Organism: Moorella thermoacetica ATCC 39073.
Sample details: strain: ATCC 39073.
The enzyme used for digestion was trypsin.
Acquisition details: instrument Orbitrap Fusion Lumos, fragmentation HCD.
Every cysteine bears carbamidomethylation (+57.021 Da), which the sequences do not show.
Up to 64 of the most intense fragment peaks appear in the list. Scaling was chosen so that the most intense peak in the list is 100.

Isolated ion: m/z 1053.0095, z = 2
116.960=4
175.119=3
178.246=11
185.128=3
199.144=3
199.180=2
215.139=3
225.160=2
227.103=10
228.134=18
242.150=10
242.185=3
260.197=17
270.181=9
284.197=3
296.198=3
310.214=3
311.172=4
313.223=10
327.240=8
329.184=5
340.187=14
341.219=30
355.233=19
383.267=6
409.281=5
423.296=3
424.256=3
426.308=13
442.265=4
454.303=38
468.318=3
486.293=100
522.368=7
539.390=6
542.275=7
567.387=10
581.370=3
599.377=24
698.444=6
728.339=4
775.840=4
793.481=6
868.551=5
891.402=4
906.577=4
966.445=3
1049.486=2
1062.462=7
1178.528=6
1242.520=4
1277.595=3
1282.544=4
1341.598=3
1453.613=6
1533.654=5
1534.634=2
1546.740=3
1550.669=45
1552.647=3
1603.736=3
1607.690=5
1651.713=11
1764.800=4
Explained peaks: 175.12 -> y1, 228.13 -> b3, 270.18 -> int(GVI), 313.22 -> a4, 341.22 -> b4, 383.27 -> int(GVII), 426.31 -> a5, 454.30 -> b5, 542.28 -> y4, 728.34 -> y6, 775.84 -> y14++, 891.40 -> y7, 1062.46 -> y9, 1282.54 -> y11, 1453.61 -> y13, 1533.65 -> y14-NH3, 1550.67 -> y14, 1603.74 -> b17-NH3, 1651.71 -> y15, 1764.80 -> y16
Best match: AGVIITPGNGYGNYGEGYFR
Estimated probability: 99%
Close rivals: -
PTMs: none | Formula: C96H137N25O29 | Backbone bonds with an ion: 11 of 19 | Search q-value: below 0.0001 | Measured neutral mass: 2104.004 Da | Order taken from the database: A1-V3, G8-N9, G10-Y11, G12-N13, G15-E16, G17-F19